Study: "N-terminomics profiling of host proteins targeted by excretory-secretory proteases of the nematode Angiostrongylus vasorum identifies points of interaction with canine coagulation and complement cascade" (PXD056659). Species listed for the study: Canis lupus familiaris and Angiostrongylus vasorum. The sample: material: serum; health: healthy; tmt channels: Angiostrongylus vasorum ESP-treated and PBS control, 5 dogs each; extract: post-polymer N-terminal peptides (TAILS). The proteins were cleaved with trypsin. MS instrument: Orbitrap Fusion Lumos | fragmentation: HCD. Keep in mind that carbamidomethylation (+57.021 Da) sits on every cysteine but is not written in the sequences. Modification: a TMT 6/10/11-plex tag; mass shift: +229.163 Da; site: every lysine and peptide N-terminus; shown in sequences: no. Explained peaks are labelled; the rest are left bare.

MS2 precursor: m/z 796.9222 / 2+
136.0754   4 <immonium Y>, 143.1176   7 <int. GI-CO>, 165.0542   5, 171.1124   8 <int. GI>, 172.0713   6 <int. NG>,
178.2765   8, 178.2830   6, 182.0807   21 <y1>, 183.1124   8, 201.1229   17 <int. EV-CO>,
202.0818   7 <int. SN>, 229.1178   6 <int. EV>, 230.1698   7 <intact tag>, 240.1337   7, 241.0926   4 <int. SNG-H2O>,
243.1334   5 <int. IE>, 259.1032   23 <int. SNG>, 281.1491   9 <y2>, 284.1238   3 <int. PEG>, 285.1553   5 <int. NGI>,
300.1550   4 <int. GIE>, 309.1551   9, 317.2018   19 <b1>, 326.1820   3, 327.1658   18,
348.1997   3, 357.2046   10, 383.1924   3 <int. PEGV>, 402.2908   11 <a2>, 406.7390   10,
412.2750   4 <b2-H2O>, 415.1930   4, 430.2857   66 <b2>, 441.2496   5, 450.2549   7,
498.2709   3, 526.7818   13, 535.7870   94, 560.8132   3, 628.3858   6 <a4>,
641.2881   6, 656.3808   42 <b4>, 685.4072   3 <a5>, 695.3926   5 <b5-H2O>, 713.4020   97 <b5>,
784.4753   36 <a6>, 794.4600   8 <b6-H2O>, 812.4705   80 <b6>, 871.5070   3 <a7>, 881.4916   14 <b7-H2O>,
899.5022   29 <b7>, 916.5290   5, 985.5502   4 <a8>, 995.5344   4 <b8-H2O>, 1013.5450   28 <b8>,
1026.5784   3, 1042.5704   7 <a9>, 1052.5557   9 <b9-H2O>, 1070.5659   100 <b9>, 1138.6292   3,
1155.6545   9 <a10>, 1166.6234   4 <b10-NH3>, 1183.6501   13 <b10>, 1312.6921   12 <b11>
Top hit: SLPEGVSNGIEVY [99%]
Mods: only the fixed ones
Calculated monoisotopic mass: 1591.8296 Da
Error: +0.1 ppm
Backbone bonds with an ion: 11 of 12
Peptide ends: one end was not made by the enzyme
Residues whose order the peaks leave open: P3-E4